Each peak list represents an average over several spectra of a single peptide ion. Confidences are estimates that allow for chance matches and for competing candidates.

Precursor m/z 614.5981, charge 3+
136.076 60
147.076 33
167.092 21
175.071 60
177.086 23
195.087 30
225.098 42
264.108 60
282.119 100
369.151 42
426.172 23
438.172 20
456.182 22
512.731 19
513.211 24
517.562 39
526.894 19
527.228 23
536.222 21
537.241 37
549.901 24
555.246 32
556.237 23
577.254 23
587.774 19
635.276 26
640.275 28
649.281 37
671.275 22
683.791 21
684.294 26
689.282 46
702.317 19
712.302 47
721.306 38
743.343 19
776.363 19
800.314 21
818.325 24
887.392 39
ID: SGHSSVFGQHESGSGHSSA, 99%
Modified residues: none | Elemental formula: C74H108N26O30 | Theoretical neutral mass: 1840.7725 Da | Bonds covered: 11 of 18 | Species: Homo sapiens
Identified fragments:
136.076 60 ?
147.076 33 int. SS-CO
167.092 21 int. GH-CO
175.071 60 int. SS
177.086 23 y_2
195.087 30 int. GH
225.098 42 int. HS
264.108 60 b_3-H2O
282.119 100 b_3
369.151 42 b_4
426.172 23 ?
438.172 20 b_5-H2O
456.182 22 b_5
512.731 19 b_10^2
513.211 24 ?
517.562 39 ?
526.894 19 ?
527.228 23 ?
536.222 21 ?
537.241 37 b_6-H2O
549.901 24 ?
555.246 32 b_6
556.237 23 ?
577.254 23 b_11^2
587.774 19 ?
635.276 26 ?
640.275 28 b_13-H2O^2
649.281 37 b_13^2
671.275 22 y_8-H2O
683.791 21 b_14-H2O^2
684.294 26 b_14-H2O^2 iso1
689.282 46 y_8
702.317 19 b_7
712.302 47 b_15-H2O^2
721.306 38 b_15^2
743.343 19 ?
776.363 19 ?
800.314 21 y_9-H2O
818.325 24 y_9
887.392 39 b_9

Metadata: This one is from Homo sapiens. The technique used to fragment the peptides was HCD.